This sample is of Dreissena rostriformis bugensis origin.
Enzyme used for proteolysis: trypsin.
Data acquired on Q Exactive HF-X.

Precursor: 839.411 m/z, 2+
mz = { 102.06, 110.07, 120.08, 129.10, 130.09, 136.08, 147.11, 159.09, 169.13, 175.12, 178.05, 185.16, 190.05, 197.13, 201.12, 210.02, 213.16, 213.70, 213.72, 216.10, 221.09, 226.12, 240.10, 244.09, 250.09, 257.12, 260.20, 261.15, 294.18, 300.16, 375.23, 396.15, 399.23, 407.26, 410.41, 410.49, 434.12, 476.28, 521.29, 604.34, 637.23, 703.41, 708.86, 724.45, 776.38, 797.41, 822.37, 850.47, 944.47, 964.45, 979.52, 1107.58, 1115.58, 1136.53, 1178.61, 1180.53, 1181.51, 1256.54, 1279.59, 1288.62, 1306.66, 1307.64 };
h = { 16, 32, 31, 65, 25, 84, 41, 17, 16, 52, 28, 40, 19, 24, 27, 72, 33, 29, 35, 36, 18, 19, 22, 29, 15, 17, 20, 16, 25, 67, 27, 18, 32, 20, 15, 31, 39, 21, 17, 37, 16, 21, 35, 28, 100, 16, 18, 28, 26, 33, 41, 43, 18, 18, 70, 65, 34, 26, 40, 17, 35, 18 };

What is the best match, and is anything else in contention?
{"NEQQAQEFVQTLSR": 0.99}

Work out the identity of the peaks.
102.06 [imm(E)], 120.08 [imm(F)], 175.12 [y1], 216.10 [a2], 244.09 [b2], 375.23 [y3], 476.28 [y4], 604.34 [y5], 703.41 [y6], 708.86 [y12-18^2], 850.47 [y7], 979.52 [y8], 1107.58 [y9], 1178.61 [y10], 1306.66 [y11]